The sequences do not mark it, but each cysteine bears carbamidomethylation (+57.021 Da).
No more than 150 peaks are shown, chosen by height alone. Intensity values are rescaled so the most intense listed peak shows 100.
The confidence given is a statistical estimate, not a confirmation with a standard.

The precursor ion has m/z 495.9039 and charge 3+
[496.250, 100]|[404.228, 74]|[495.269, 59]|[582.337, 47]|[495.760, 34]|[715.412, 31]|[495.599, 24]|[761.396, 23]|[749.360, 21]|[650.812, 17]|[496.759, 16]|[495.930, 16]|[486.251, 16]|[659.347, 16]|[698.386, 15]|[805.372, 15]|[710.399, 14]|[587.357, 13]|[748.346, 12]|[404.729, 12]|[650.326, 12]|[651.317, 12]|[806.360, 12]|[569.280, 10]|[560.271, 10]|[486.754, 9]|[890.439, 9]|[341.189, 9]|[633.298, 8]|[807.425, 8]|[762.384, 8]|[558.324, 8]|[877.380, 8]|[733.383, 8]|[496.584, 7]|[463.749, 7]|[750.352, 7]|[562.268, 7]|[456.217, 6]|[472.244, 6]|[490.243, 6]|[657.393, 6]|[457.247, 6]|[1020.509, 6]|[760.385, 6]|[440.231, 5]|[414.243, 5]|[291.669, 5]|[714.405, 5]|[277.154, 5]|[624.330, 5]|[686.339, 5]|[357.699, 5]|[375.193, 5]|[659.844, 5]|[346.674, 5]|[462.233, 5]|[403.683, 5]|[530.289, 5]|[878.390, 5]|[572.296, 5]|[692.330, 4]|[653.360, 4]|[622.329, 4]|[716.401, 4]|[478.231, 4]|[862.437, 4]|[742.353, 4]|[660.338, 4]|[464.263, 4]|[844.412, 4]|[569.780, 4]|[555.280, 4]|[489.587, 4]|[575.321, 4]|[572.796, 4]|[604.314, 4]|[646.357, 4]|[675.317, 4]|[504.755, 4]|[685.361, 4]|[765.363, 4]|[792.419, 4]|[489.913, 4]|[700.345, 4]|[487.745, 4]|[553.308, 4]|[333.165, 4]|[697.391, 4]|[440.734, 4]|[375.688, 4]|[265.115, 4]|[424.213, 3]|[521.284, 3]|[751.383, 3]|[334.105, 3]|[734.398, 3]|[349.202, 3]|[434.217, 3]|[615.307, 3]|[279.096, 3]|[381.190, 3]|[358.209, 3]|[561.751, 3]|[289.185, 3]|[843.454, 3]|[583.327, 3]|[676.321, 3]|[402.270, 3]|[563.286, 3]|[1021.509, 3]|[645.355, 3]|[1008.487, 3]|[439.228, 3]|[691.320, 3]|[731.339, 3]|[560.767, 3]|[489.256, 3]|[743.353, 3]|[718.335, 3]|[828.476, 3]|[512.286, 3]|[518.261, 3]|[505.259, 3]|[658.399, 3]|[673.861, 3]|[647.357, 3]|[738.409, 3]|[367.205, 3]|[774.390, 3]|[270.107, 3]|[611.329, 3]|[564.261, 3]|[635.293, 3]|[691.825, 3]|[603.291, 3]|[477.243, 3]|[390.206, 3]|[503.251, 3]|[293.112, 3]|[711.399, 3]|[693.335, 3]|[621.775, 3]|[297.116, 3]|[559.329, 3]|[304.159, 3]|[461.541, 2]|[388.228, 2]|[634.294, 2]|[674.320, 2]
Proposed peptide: NAYEETKFQAER (0.90)
Modified residues: none
Monoisotopic mass: 1484.6896 Da
Error: +0.2 ppm
Source protein: Thioester reductase (TE) domain-containing protein (MXAN_3020, Q1D7Z4)
Organism: Myxococcus xanthus
Peak annotations:
y2: 304.159
y3: 375.193
y7++: 440.231
y7++ M+1: 440.734
y4: 503.251
y8++: 504.755
y8++ M+1: 505.259
y9-H2O++: 560.271
y9++: 569.280
y9++ M+1: 569.780
y5-NH3: 633.298
y5: 650.326
y10++: 650.812
y10++ M+1: 651.317
y11++: 686.339
parent++: 743.353
y6-NH3: 761.396
y7-NH3: 862.437

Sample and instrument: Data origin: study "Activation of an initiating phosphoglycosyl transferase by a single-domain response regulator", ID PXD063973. The sample analysed here came from Myxococcus xanthus DK 1622. The sample: strain: DK1622 background; material: cells. Digestion enzyme: trypsin. The instrument was Orbitrap Exploris 480, and the fragmentation method was HCD.